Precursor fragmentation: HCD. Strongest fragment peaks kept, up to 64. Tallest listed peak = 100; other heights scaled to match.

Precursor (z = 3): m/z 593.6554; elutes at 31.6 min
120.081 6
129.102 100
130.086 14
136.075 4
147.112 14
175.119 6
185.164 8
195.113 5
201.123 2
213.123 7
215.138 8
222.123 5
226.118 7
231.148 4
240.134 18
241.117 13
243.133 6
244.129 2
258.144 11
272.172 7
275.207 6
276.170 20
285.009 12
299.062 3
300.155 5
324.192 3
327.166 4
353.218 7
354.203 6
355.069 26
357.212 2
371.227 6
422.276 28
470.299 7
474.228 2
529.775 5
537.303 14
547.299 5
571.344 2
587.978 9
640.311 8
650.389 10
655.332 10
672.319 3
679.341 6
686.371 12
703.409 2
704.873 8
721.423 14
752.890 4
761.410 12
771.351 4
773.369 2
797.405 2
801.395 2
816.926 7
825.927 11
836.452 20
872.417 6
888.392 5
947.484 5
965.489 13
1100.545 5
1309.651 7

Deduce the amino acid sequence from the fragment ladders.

The uncharged mass of the precursor at m/z 593.6554 (3+) is 1777.944 Da.

y series (read from the C-terminus; start 19.018, water plus a proton):
y1 147.112: +128.094 = K
y2 275.207: +128.095 = K
y3 422.276: +147.069 = F
y4 537.303: +115.027 = D
y5 650.389: +113.086 = L/I
y6 721.423: +71.034 = A
y7 836.452: +115.029 = D
y8 965.489: +129.037 = possibly E
y? 1309.651: +344.162 = an unassigned stretch
Last y ion to MH+: 469.30 = an unassigned stretch

b ladder as read from the N-terminus, with a proton (1.007) as the base:
b2 258.144: +257.137 = a mass that would fit E + K, or R + T
b3 371.227: +113.083 = L/I
b4 470.299: +99.072 = V
b5 571.344: +101.045 = T
b6 686.371: +115.027 = D

Across the two ladders, b 686.371 to the complement of y 965.489: 128.10 = K

Result: <gap 257.137>LVTDK<gap 129.037>DALDFKK, incomplete where a mass is shown. Each L may be isoleucine.

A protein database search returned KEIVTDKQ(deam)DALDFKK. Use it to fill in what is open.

Gap 257.137 -> KE (257.138)
Gap 129.037 -> Q(deam) (129.043)
Peptide mass: 1777.946 Da (calculated).

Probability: 0.99
Ions assigned: immonium F 120.081 | y1-H2O 129.102 | y1-NH3 130.086 | y1 147.112 | int VT 201.123 | int EI-CO 215.138 | b2-H2O 240.134 | b2-NH3 241.117 | int EI 243.133 | int DK 244.129 | b2 258.144 | y2 275.207 | int FK 276.170 | int DAL 300.155 | b3-H2O 353.218 | b3-NH3 354.203 | b3 371.227 | y3 422.276 | b4 470.299 | b9²⁺ 529.775 | y4 537.303 | y9²⁺ 547.299 | b5 571.344 | p-NH3³⁺ 587.978 | y5 650.389 | y11²⁺ 655.332 | b12²⁺ 679.341 | b6 686.371 | y6-H2O 703.409 | y12²⁺ 704.873 | y6 721.423 | b13²⁺ 752.890 | y13²⁺ 761.410 | b14²⁺ 816.926 | y14²⁺ 825.927 | y7 836.452 | y8-H2O 947.484 | y8 965.489 | y11 1309.651